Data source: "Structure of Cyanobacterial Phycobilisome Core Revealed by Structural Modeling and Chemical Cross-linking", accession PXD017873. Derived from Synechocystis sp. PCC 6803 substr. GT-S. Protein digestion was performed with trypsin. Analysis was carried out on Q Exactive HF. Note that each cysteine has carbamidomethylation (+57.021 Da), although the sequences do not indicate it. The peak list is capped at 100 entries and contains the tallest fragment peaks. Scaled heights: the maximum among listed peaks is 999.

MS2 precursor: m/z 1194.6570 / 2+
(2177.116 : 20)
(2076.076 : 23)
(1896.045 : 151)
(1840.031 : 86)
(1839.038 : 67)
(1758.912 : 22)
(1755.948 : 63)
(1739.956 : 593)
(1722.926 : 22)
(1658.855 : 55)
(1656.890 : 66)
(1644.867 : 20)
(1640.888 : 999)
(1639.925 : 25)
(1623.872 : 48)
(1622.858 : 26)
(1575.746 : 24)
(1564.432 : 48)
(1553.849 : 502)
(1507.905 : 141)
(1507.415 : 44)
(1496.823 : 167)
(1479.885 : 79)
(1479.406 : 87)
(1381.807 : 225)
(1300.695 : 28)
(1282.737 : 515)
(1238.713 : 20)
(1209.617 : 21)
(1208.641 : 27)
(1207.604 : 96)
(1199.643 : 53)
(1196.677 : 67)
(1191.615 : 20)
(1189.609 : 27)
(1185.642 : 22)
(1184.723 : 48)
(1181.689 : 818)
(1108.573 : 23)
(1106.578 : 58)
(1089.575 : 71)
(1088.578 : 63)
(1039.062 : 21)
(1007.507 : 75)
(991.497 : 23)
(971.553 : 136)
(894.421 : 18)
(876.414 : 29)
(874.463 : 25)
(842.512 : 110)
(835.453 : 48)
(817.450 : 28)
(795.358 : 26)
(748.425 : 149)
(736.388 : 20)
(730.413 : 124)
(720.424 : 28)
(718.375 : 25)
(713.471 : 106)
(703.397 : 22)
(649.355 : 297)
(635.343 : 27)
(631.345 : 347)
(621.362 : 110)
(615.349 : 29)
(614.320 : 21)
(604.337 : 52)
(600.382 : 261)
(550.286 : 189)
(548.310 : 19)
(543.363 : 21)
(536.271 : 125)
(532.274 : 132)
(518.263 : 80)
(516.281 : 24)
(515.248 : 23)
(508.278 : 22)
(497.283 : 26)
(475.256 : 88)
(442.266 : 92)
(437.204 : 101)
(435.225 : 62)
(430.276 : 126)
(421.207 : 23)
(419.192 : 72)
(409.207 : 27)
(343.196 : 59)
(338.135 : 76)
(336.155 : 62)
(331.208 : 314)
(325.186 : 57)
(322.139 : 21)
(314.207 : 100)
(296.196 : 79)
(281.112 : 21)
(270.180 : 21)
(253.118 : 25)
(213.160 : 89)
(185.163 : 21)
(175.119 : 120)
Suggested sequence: unidentified